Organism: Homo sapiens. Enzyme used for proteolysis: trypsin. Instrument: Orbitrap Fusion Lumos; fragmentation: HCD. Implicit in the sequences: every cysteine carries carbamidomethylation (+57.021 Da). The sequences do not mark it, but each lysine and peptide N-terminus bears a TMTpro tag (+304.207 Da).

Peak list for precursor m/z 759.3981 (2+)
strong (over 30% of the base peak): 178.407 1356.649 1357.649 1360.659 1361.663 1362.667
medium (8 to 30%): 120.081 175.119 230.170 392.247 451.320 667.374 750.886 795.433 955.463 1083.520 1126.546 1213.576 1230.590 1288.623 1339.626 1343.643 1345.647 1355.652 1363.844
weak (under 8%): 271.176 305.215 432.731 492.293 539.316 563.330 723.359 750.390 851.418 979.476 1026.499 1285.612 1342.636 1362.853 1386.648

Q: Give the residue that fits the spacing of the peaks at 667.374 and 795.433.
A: The gap comes to 128.059. The residue that fits is glutamine (Q), residue mass 128.059.

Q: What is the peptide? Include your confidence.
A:
#1 SFQQCAGFIR (99%)

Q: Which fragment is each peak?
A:
175.119 y1
492.293 y4
563.330 y5
723.359 y6
851.418 y7
979.476 y8
1126.546 y9
392.247 b1
539.316 b2
667.374 b3
795.433 b4
955.463 b5
1026.499 b6
1083.520 b7
1230.590 b8
271.176 y2-NH3
750.390 precursor-H2O++
750.886 precursor-NH3++
120.081 immonium F
305.215 intact tag